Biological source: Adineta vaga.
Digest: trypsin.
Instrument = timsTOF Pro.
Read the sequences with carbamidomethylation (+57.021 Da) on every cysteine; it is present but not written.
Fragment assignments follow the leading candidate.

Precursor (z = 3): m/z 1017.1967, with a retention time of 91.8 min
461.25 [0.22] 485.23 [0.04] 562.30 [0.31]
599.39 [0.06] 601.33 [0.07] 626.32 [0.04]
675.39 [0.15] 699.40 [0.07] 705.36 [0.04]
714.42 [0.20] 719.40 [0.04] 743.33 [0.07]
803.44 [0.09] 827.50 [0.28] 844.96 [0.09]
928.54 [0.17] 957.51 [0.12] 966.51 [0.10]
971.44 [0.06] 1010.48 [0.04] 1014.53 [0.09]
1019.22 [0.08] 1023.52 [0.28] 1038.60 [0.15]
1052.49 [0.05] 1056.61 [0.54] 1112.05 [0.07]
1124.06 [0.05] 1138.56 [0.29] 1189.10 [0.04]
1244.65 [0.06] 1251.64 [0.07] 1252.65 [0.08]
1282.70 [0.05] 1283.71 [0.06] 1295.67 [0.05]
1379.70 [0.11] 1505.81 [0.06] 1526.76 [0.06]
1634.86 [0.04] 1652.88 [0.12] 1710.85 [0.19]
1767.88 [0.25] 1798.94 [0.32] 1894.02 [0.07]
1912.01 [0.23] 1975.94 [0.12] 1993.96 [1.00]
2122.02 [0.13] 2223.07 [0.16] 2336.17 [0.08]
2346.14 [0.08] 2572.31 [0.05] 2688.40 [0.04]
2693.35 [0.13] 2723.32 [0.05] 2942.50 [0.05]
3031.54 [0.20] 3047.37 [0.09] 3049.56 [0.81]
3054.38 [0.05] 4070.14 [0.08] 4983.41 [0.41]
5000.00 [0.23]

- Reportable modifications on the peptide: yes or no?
  No modifications to list.

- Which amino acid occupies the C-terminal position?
  Lysine (K).

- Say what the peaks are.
  - 461.25: y3
- 562.30: y4
- 675.39: y5
- 803.44: y6
- 966.51: y7
- 1023.52: y8
- 1138.56: y9
- 1251.64: y10
- 626.32: y10++
- 1379.70: y11
- 1526.76: y12
- 1710.85: y14
- 1767.88: y15
- 1993.96: y17
- 2122.02: y18
- 2223.07: y19
- 1112.05: y19++
- 1282.70: b11
- 1798.94: b16
- 1912.01: b17
- 1124.06: b20++
- 1244.65: b22++
- 1975.94: y17-H2O
- 1894.02: b17-H2O
- 2572.31: b23-NH3
- 3049.56: prec
- 1252.65: y10 13C

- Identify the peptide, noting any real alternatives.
  DLRPFVVTQPEGPSFQIDGYQITWQK
Est. probability: 0.90
Could also be: nothing close

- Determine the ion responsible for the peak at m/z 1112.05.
  Identity of m/z 1112.05: y19++ - the last 19 residues (TQPEGPSFQIDGYQITWQK), charge 2+.

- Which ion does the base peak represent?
  The ion y17 accounts for m/z 1993.96: the last 17 residues (PEGPSFQIDGYQITWQK), charge 1+.

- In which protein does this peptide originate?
  Amine oxidase (XAT740_LOCUS25487, A0A814YZE4, Adineta ricciae), residues 97 to 122.